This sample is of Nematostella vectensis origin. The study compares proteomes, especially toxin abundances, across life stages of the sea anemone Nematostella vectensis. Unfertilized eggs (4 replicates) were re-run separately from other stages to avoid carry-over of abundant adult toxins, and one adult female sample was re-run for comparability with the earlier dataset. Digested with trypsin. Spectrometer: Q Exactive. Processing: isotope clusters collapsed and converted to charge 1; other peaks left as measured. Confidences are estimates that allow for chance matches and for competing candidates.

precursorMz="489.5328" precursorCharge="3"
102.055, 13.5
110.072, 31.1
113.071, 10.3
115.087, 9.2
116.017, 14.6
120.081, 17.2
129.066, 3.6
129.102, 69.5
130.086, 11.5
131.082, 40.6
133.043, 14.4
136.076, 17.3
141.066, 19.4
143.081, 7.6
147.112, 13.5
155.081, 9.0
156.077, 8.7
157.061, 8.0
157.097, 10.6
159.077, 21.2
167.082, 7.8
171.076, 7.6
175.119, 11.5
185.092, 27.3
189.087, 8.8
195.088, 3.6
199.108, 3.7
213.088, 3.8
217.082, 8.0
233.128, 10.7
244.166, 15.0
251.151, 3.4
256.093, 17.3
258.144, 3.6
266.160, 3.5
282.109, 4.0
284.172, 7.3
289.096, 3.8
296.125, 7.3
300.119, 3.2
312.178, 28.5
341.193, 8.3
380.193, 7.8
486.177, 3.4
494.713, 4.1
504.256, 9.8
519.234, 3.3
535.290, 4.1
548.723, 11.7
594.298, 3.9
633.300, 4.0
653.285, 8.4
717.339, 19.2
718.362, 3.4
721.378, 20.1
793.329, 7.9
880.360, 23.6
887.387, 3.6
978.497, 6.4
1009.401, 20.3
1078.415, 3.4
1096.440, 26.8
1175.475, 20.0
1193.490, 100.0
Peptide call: ASDPSESC[Carbamidomethyl]EYGHK (99%)
Modifications: carbamidomethylation on C8
Formula: C59H87N17O25S
Calculated monoisotopic mass: 1465.5780 Da
Share of listed intensity explained: 69%
Backbone bonds with an ion: 11 of 12
Protein: Uncharacterized protein (NEMVEDRAFT_v1g240587, A7RTL5)
Position in protein: 54-66
Organism: Nematostella vectensis
Precursor neutral mass: 1465.577 Da
Assignments: 102.055 -> Imm-E, 110.072 -> Imm-H, 129.102 -> y1-H2O, 130.086 -> y1-NH3, 131.082 -> a2, 133.043 -> Imm-C(cam), 136.076 -> Imm-Y, 141.066 -> b2-H2O, 147.112 -> y1, 157.097 -> int(PS-CO), 159.077 -> b2, 167.082 -> int(PS-H2O), 185.092 -> int(PS), 189.087 -> int(SE-CO), 195.088 -> int(GH), 213.088 -> int(DP), 217.082 -> int(SE), 256.093 -> b3-H2O, 266.160 -> y2-H2O, 282.109 -> int(SDP-H2O), 284.172 -> y2, 300.119 -> int(SDP), 341.193 -> y3, 504.256 -> y4, 548.723 -> y9++, 633.300 -> y5, 793.329 -> y6, 880.360 -> y7, 1009.401 -> y8, 1078.415 -> y9-H2O, 1096.440 -> y9, 1175.475 -> y10-H2O, 1193.490 -> y10